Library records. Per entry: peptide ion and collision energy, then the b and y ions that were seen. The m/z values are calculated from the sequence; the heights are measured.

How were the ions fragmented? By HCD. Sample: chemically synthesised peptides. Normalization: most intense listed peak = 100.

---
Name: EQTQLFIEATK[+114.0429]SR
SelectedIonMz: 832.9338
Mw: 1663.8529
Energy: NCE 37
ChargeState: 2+
peakList:
  - mz: 175.119
    intensity: 19
    annotation: "y1"
  - mz: 258.108
    intensity: 20
    annotation: "b2"
  - mz: 262.151
    intensity: 11
    annotation: "y2"
  - mz: 359.156
    intensity: 6
    annotation: "b3"
  - mz: 504.289
    intensity: 10
    annotation: "y3"
  - mz: 600.299
    intensity: 5
    annotation: "b5"
  - mz: 605.337
    intensity: 19
    annotation: "y4"
  - mz: 676.374
    intensity: 41
    annotation: "y5"
  - mz: 805.416
    intensity: 59
    annotation: "y6"
  - mz: 918.500
    intensity: 71
    annotation: "y7"
  - mz: 1065.569
    intensity: 100
    annotation: "y8"
  - mz: 1178.653
    intensity: 49
    annotation: "y9"
  - mz: 1306.711
    intensity: 15
    annotation: "y10"
  - mz: 1407.759
    intensity: 17
    annotation: "y11"

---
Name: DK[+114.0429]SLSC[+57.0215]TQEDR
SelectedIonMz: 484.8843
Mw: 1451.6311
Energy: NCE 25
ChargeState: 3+
peakList:
  - mz: 175.119
    intensity: 11
    annotation: "y1"
  - mz: 274.127
    intensity: 11
    annotation: "y4^2"
  - mz: 290.146
    intensity: 17
    annotation: "y2"
  - mz: 323.164
    intensity: 11
    annotation: "b5^2"
  - mz: 324.651
    intensity: 11
    annotation: "y5^2"
  - mz: 358.172
    intensity: 22
    annotation: "b2"
  - mz: 404.666
    intensity: 22
    annotation: "y6^2"
  - mz: 419.188
    intensity: 73
    annotation: "y3"
  - mz: 445.204
    intensity: 16
    annotation: "b3"
  - mz: 448.182
    intensity: 13
    annotation: "y7^2"
  - mz: 547.247
    intensity: 100
    annotation: "y4"
  - mz: 548.240
    intensity: 18
    annotation: "y9^2"
  - mz: 558.288
    intensity: 28
    annotation: "b4"
  - mz: 645.320
    intensity: 27
    annotation: "b5"
  - mz: 648.295
    intensity: 94
    annotation: "y5"
  - mz: 805.351
    intensity: 19
    annotation: "b6"
  - mz: 808.325
    intensity: 23
    annotation: "y6"
  - mz: 895.357
    intensity: 21
    annotation: "y7"
  - mz: 906.399
    intensity: 11
    annotation: "b7"

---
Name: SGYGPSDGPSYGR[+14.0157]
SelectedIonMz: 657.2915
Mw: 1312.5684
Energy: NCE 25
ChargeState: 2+
peakList:
  - mz: 145.061
    intensity: 1
    annotation: "b2"
  - mz: 189.135
    intensity: 3
    annotation: "y1"
  - mz: 246.156
    intensity: 9
    annotation: "y2"
  - mz: 308.124
    intensity: 13
    annotation: "b3"
  - mz: 365.146
    intensity: 20
    annotation: "b4"
  - mz: 409.219
    intensity: 4
    annotation: "y3"
  - mz: 462.198
    intensity: 2
    annotation: "b5"
  - mz: 475.222
    intensity: 88
    annotation: "y9^2"
  - mz: 503.733
    intensity: 100
    annotation: "y10^2"
  - mz: 549.230
    intensity: 3
    annotation: "b6"
  - mz: 585.265
    intensity: 50
    annotation: "y11^2"
  - mz: 593.304
    intensity: 23
    annotation: "y5"
  - mz: 613.775
    intensity: 8
    annotation: "y12^2"
  - mz: 650.326
    intensity: 56
    annotation: "y6"
  - mz: 664.257
    intensity: 9
    annotation: "b7"
  - mz: 721.279
    intensity: 3
    annotation: "b8"
  - mz: 765.353
    intensity: 24
    annotation: "y7"
  - mz: 852.385
    intensity: 15
    annotation: "y8"
  - mz: 949.437
    intensity: 59
    annotation: "y9"
  - mz: 1006.459
    intensity: 48
    annotation: "y10"
  - mz: 1068.427
    intensity: 1
    annotation: "b11"

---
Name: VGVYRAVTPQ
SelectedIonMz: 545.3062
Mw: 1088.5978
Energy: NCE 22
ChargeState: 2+
peakList:
  - mz: 147.076
    intensity: 3
    annotation: "y1"
  - mz: 157.097
    intensity: 2
    annotation: "b2"
  - mz: 244.129
    intensity: 100
    annotation: "y2"
  - mz: 256.166
    intensity: 3
    annotation: "b3"
  - mz: 345.177
    intensity: 29
    annotation: "y3"
  - mz: 423.745
    intensity: 2
    annotation: "b8^2"
  - mz: 467.261
    intensity: 3
    annotation: "y8^2"
  - mz: 472.272
    intensity: 4
    annotation: "b9^2"
  - mz: 575.330
    intensity: 2
    annotation: "b5"
  - mz: 646.367
    intensity: 2
    annotation: "b6"
  - mz: 671.383
    intensity: 3
    annotation: "y6"
  - mz: 745.436
    intensity: 31
    annotation: "b7"
  - mz: 834.447
    intensity: 8
    annotation: "y7"
  - mz: 846.483
    intensity: 88
    annotation: "b8"
  - mz: 933.515
    intensity: 2
    annotation: "y8"
  - mz: 990.537
    intensity: 4
    annotation: "y9"

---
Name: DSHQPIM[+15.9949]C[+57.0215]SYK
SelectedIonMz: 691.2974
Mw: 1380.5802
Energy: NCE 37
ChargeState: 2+
peakList:
  - mz: 147.113
    intensity: 27
    annotation: "y1"
  - mz: 310.176
    intensity: 24
    annotation: "y2"
  - mz: 339.664
    intensity: 1
    annotation: "b6^2"
  - mz: 340.125
    intensity: 100
    annotation: "b3"
  - mz: 397.208
    intensity: 20
    annotation: "y3"
  - mz: 413.182
    intensity: 4
    annotation: "b7^2"
  - mz: 468.184
    intensity: 67
    annotation: "b4"
  - mz: 557.239
    intensity: 37
    annotation: "y4"
  - mz: 565.237
    intensity: 7
    annotation: "b5"
  - mz: 590.268
    intensity: 4
    annotation: "y9^2"
  - mz: 678.321
    intensity: 11
    annotation: "b6"
  - mz: 704.274
    intensity: 20
    annotation: "y5"
  - mz: 817.358
    intensity: 6
    annotation: "y6"
  - mz: 825.356
    intensity: 4
    annotation: "b7"
  - mz: 914.411
    intensity: 56
    annotation: "y7"
  - mz: 1042.470
    intensity: 1
    annotation: "y8"

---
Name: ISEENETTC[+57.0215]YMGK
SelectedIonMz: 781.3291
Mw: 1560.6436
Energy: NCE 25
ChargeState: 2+
peakList:
  - mz: 201.123
    intensity: 24
    annotation: "b2"
  - mz: 204.134
    intensity: 65
    annotation: "y2"
  - mz: 335.175
    intensity: 37
    annotation: "y3"
  - mz: 459.209
    intensity: 26
    annotation: "b4"
  - mz: 498.238
    intensity: 32
    annotation: "y4"
  - mz: 573.251
    intensity: 14
    annotation: "b5"
  - mz: 658.269
    intensity: 41
    annotation: "y5"
  - mz: 681.271
    intensity: 14
    annotation: "y11^2"
  - mz: 702.294
    intensity: 13
    annotation: "b6"
  - mz: 724.787
    intensity: 18
    annotation: "y12^2"
  - mz: 759.316
    intensity: 43
    annotation: "y6"
  - mz: 860.364
    intensity: 100
    annotation: "y7"
  - mz: 989.407
    intensity: 47
    annotation: "y8"
  - mz: 1103.450
    intensity: 87
    annotation: "y9"
  - mz: 1232.492
    intensity: 62
    annotation: "y10"
  - mz: 1361.535
    intensity: 26
    annotation: "y11"
  - mz: 1448.567
    intensity: 63
    annotation: "y12"

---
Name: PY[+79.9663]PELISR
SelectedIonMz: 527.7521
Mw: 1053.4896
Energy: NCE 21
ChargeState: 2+
peakList:
  - mz: 175.119
    intensity: 7
    annotation: "y1"
  - mz: 262.151
    intensity: 5
    annotation: "y2"
  - mz: 341.090
    intensity: 74
    annotation: "b2"
  - mz: 375.235
    intensity: 3
    annotation: "y3"
  - mz: 479.226
    intensity: 6
    annotation: "y7^2"
  - mz: 488.319
    intensity: 5
    annotation: "y4"
  - mz: 567.185
    intensity: 6
    annotation: "b4"
  - mz: 680.269
    intensity: 2
    annotation: "b5"
  - mz: 714.414
    intensity: 100
    annotation: "y6"
  - mz: 793.353
    intensity: 6
    annotation: "b6"
  - mz: 957.444
    intensity: 8
    annotation: "y7"